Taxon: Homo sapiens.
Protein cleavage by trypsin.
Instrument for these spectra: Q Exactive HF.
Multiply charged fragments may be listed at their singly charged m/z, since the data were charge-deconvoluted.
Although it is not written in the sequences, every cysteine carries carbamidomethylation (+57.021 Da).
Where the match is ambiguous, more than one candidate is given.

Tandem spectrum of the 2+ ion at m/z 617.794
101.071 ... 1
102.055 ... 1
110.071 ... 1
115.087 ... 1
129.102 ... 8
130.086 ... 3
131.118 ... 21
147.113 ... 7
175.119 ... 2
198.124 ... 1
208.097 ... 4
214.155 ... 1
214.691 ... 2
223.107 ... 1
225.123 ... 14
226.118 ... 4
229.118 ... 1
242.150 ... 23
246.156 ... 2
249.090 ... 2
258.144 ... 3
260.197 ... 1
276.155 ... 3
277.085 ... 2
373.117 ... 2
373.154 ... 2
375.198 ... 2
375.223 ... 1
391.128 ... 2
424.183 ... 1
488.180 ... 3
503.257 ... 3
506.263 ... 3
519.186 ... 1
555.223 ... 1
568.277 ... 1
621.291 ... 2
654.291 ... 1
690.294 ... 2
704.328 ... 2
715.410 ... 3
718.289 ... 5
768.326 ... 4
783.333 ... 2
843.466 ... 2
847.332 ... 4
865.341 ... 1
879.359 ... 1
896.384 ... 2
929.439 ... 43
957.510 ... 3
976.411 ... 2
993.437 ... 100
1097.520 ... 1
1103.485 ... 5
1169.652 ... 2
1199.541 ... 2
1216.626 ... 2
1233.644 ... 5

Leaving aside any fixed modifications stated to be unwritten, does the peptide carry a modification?
Yes (oxidation on M5).

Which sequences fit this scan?
IQPQM(+15.99)DMVEK
Confidence in the match: firm

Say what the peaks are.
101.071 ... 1 immonium Q
102.055 ... 1 immonium E
110.071 ... 1 n/a
115.087 ... 1 n/a
129.102 ... 8 y1-H2O
130.086 ... 3 y1-NH3
131.118 ... 21 n/a
147.113 ... 7 y1
175.119 ... 2 n/a
198.124 ... 1 int(QP-CO)
208.097 ... 4 n/a
214.155 ... 1 a2
214.691 ... 2 n/a
223.107 ... 1 n/a
225.123 ... 14 b2-NH3
226.118 ... 4 int(QP)
229.118 ... 1 int(VE)
242.150 ... 23 b2
246.156 ... 2 n/a
249.090 ... 2 n/a
258.144 ... 3 y2-H2O
260.197 ... 1 n/a
276.155 ... 3 y2
277.085 ... 2 n/a
373.117 ... 2 n/a
373.154 ... 2 int(PQM(+15.99))
375.198 ... 2 n/a
375.223 ... 1 y3
391.128 ... 2 int(QM(+15.99)D)
424.183 ... 1 n/a
488.180 ... 3 int(PQM(+15.99)D)
503.257 ... 3 n/a
506.263 ... 3 y4
519.186 ... 1 n/a
555.223 ... 1 n/a
568.277 ... 1 n/a
621.291 ... 2 y5
654.291 ... 1 n/a
690.294 ... 2 n/a
704.328 ... 2 y6-CH4SO
715.410 ... 3 n/a
718.289 ... 5 int(PQM(+15.99)DMV)
768.326 ... 4 y6
783.333 ... 2 n/a
843.466 ... 2 n/a
847.332 ... 4 n/a
865.341 ... 1 n/a
879.359 ... 1 y7-NH3
896.384 ... 2 y7
929.439 ... 43 y8-CH4SO
957.510 ... 3 n/a
976.411 ... 2 y8-NH3
993.437 ... 100 y8
1097.520 ... 1 n/a
1103.485 ... 5 y9-H2O
1169.652 ... 2 n/a
1199.541 ... 2 n/a
1216.626 ... 2 n/a
1233.644 ... 5 n/a

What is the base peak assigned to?
m/z 993.437 represents y8, namely the last 8 residues (PQMDMVEK), charge 1+.

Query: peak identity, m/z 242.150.
m/z 242.150 corresponds to b2, i.e. the first 2 residues (IQ), charge 1+.